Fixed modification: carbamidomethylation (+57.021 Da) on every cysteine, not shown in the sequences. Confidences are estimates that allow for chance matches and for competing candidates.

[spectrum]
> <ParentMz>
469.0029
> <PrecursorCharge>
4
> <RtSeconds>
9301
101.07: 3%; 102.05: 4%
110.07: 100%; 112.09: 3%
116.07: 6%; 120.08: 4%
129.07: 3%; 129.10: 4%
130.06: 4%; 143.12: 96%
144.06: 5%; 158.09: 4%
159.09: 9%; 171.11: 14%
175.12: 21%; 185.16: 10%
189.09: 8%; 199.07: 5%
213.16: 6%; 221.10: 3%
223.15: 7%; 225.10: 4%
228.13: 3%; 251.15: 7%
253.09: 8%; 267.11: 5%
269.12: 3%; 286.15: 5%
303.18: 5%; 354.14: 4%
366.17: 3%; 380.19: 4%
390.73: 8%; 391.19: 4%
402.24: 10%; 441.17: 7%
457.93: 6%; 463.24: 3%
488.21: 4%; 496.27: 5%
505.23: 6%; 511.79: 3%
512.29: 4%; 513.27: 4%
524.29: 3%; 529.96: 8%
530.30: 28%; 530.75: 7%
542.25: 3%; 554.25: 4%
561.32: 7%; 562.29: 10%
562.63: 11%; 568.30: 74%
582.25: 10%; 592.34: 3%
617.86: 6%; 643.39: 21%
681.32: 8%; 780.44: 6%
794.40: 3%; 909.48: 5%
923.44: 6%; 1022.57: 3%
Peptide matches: {"GLDTDHLVIEHIQVQR": "99%"}
Modified residues: none
Molecular formula: C81H133N25O26
Theoretical neutral mass: 1871.9854 Da
Intensity explained: 78%
Backbone bonds with an ion: 14 of 15
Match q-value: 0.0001
Source protein: Large ribosomal subunit protein uL22 (bma-rpl-17, A0A0K0JP61)
Organism: Brugia malayi
Order not fixed by the main ion series: G1-L2
Interpreted peaks: y1 at 175.12, y2 at 303.18, y3 at 402.24, y4 at 530.30, y5 at 643.39, y6 at 780.44, y6^2 at 390.73, y7 at 909.48, y8 at 1022.57, y8^2 at 511.79, y9^2 at 561.32, y10^2 at 617.86, y11^3 at 457.93, y12^3 at 496.27, y13^3 at 529.96, y14^3 at 568.30, b2 at 171.11, y1-NH3 at 158.09, y2-NH3 at 286.15, y4-H2O at 512.29, y4-NH3 at 513.27, a2 at 143.12, LV-CO internal at 185.16, LV internal at 213.16, HL-CO internal at 223.15, DH-CO internal at 225.10, QV internal at 228.13, HL internal at 251.15, DH internal at 253.09, EH internal at 267.11, TDH internal at 354.14, DHL internal at 366.17, IEH internal at 380.19, Q immonium at 101.07, E immonium at 102.05, H immonium at 110.07, R-NH3 immonium at 112.09

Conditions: The sample derives from Brugia malayi. Proteolytic enzyme: trypsin. Instrument | Q Exactive.